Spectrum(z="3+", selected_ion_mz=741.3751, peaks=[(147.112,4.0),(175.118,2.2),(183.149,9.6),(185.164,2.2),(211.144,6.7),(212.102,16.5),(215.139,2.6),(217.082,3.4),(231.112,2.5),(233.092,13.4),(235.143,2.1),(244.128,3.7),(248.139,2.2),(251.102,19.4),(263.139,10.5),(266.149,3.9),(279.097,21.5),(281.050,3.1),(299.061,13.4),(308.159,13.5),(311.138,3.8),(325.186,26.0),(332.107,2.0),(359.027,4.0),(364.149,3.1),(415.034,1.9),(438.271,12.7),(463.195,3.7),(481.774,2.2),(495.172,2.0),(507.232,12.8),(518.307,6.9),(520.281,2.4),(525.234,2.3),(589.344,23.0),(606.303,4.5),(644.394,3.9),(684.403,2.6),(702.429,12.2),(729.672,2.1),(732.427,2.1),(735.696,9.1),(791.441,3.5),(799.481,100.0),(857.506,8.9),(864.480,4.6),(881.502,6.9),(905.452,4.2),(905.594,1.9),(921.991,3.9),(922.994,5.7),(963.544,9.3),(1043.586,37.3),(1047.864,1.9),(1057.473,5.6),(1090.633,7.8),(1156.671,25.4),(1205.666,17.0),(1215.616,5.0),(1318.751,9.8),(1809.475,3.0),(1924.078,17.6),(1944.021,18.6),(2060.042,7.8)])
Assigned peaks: y2 (263.139), y4 (518.307), y5 (589.344), y6 (702.429), y7 (799.481), y8^2 (481.774), y9 (1090.633), y10 (1205.666), y11 (1318.751), y14^2 (864.480), y15^2 (921.991), y16 (1944.021), b2 (279.097), b4 (495.172), a2 (251.102), p-17^3 (735.696), internal-PL-28 (183.149), internal-PL (211.144), internal-DT (217.082), internal-DK (244.128), internal-FY (311.138), internal-DTD (332.107), internal-TDF (364.149), internal-DFYV (525.234)
Best candidate: YDTDFYVLDKYPLAVRPF
Certainty: 99%
Modified residues: none
Calculated mass: 2221.1096 Da
Matched intensity: 50%
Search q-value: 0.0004
Protein match: Aspartate--tRNA ligase, cytoplasmic (Dars1, Q922B2)
Location: 384-401
Precursor neutral mass: 2221.103 Da
Peptide ends: one end was not made by the enzyme

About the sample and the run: Sample species: Mus musculus. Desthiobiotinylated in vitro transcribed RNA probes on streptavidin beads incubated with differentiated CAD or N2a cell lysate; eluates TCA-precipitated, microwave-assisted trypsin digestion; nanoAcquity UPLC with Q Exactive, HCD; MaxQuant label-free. Conditions of this sample: material: RNA pull-down eluate from differentiated neuronal cell lysate; extract: desthiobiotinylated RNA affinity purification. The peptides result from digestion with trypsin. Instrument for these spectra: Q Exactive HF. Charge deconvolution was applied to those fragments whose charge was readable.